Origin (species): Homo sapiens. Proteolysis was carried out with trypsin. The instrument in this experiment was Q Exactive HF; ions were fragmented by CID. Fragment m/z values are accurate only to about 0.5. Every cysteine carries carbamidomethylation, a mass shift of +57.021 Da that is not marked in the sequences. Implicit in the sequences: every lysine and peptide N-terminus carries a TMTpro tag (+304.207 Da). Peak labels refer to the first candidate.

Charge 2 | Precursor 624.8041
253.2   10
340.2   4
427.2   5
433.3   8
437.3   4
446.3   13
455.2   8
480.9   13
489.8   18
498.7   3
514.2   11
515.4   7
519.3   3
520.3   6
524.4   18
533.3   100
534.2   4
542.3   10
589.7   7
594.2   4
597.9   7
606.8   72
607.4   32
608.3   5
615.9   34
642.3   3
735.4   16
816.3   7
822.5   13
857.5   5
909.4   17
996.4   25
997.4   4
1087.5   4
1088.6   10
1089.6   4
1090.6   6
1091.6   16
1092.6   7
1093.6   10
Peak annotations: 253.2 = y2+; 340.2 = y3+; 427.2 = y4+; 514.2 = y5+; 642.3 = y7+; 816.3 = y9+; 433.3 = b1+; 520.3 = b2+; 607.4 = b3+; 735.4 = b5+; 822.5 = b6+; 909.4 = b7+; 996.4 = b8+; 615.9 = precursor-H2O++; 608.3 = b3+ isotope; 997.4 = b8+ isotope
Likeliest peptide: QSSGASSSSF (very high)
Modified residues: only the fixed ones
Formula: C45[13C]7H82N12[15N]2O21
Calculated mass: 1247.5955 Da
Explained intensity: 36%
Bond coverage: 7 of 9
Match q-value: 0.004
Observed mass: 1247.594 Da
Specificity: one end was not made by the enzyme
Order not fixed by the main ion series: G4-A5, S9-F10